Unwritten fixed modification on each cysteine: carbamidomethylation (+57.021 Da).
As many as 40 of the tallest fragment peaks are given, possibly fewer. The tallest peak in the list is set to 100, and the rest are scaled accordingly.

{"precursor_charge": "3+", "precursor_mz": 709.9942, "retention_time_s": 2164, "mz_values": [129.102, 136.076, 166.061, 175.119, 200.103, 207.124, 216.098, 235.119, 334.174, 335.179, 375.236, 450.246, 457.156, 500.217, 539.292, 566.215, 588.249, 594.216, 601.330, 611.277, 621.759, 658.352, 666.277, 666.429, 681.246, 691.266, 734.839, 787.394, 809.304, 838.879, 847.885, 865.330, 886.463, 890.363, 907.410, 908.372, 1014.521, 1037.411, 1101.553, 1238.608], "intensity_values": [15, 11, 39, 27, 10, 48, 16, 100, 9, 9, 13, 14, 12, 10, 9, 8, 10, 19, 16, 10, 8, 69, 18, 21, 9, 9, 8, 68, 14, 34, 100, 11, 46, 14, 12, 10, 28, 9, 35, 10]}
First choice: (carb)-GVPHPEDDHSQVEGPESLR
Conf.: confident, 99%
Runners-up: none found
Modifications: carbamylation on the N-terminus; Formula: C88H134N28O34; Calculated monoisotopic mass: 2126.9617 Da; Precursor mass error: -0.4 ppm; Cleavages seen: 13 of 18; Protein: Pyridoxal-dependent decarboxylase domain-containing protein 1 (PDXDC1, Q6P996); Residues: 770-788
Peak assignments:
175.119	y1
200.103	b2
207.124	int PH-CO
216.098	int SQ
235.119	int PH
375.236	y3
457.156	int PEDD
594.216	int PEDDH
601.330	y5
611.277	y16^3
621.759	b11^2
658.352	y6
681.246	int PEDDHS
691.266	int PHPEDD
734.839	y13^2
787.394	y7
838.879	y15-H2O^2
847.885	y15^2
886.463	y8
890.363	b8
907.410	y16-H2O^2
1014.521	y9
1101.553	y10
1238.608	y11

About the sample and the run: Origin (species): Homo sapiens. Experimental condition: clinical group: histologically normal; time: adult; material: CD4+ T cells; extract: basic reversed-phase peptide fractionation; method: basic reversed-phase fractionation, LTQ Orbitrap Elite; fraction: 08. Proteins were cut into peptides with trypsin. The method of fragmentation was HCD.